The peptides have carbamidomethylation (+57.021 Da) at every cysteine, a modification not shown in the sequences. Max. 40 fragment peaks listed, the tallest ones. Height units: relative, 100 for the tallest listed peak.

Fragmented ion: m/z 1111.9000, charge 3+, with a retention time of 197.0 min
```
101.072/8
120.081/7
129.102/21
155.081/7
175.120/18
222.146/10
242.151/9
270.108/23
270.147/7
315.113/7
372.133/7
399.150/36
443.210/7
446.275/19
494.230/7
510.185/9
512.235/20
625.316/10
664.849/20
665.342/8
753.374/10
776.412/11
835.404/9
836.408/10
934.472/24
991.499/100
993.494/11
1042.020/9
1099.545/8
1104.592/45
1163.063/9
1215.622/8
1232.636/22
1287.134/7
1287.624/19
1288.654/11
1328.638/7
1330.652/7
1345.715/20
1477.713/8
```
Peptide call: IFKGAASEQSETVQPGDEILQLGGTAMQGLTR via the M+1 peak, favoured, 75% or IFKGAASEQSETVQ[Deamidated]PGDEILQLGGTAMQGLTR, outside chance, 10%
Protein: Pro-interleukin-16 (IL16, Q14005)
Protein positions: 1266-1297
Species: Homo sapiens
Neutral mass: 3332.678 Da (M+1 peak)
Ions assigned (best match):
immonium Q: 101.072
immonium F: 120.081
internal PG: 155.081
y1: 175.120
internal LQ: 242.151
internal PGD: 270.108
internal PGDE: 399.150
b4: 446.275
internal PGDEI: 512.235
b12²⁺: 625.316
y13-NH3²⁺: 664.849
y7: 776.412
y9: 934.472
y10: 991.499
b20-H2O²⁺: 1042.020
y11: 1104.592
b22-NH3²⁺: 1163.063
y12-NH3: 1215.622
y12: 1232.636
b13-H2O: 1330.652
y13: 1345.715

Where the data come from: The sample is from Homo sapiens. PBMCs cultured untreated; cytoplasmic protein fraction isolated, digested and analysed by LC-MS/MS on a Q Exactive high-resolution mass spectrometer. Experimental condition: material: peripheral blood mononuclear cells; treatment: untreated control; extract: cytoplasmic proteins; method: LC-MS/MS, Q Exactive. Proteolytic enzyme: trypsin. Ion dissociation was performed by HCD.